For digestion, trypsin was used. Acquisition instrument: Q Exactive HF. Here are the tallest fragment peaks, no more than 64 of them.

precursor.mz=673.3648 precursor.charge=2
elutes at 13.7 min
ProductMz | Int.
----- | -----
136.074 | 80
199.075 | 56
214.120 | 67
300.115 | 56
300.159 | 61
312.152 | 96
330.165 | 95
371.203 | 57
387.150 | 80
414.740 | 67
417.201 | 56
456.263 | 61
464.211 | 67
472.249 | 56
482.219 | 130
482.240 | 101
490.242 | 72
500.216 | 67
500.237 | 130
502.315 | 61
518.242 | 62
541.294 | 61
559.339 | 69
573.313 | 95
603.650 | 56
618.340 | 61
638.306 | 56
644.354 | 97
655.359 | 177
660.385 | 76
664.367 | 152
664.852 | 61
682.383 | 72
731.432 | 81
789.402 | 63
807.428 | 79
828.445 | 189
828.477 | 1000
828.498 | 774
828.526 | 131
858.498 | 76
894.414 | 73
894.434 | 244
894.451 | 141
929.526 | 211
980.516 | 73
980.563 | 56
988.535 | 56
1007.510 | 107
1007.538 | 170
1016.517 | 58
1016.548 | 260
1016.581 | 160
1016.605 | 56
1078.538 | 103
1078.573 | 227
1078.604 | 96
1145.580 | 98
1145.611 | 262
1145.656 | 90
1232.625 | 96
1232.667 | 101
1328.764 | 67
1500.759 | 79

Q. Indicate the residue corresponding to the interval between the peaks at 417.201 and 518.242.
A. The separation is 101.041, consistent with threonine (T) at residue mass 101.048.

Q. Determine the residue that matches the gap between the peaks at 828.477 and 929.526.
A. For a gap of 101.049, the match is threonine (T), with residue mass 101.048.

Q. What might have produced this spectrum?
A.
  LSESTPATGELLK (99%)

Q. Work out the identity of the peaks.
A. 502.315 -> y4; 559.339 -> y5; 660.385 -> y6; 731.432 -> y7; 828.477 -> y8; 414.740 -> y8(2+); 929.526 -> y9; 1016.548 -> y10; 1145.611 -> y11; 573.313 -> y11(2+); 1232.625 -> y12; 330.165 -> b3; 417.201 -> b4; 518.242 -> b5; 456.263 -> y9-H2O(2+); 312.152 -> b3-H2O; 500.237 -> b5-H2O; 664.367 -> parent-H2O(2+); 664.852 -> parent-NH3(2+)

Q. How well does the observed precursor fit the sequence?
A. We calculate m/z 673.3641, so the error is +1.0 ppm.

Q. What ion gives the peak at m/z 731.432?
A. The identity of the m/z 731.432 peak is y7: the last 7 residues (ATGELLK), charge 1+.

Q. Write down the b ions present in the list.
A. b3, b4 and b5.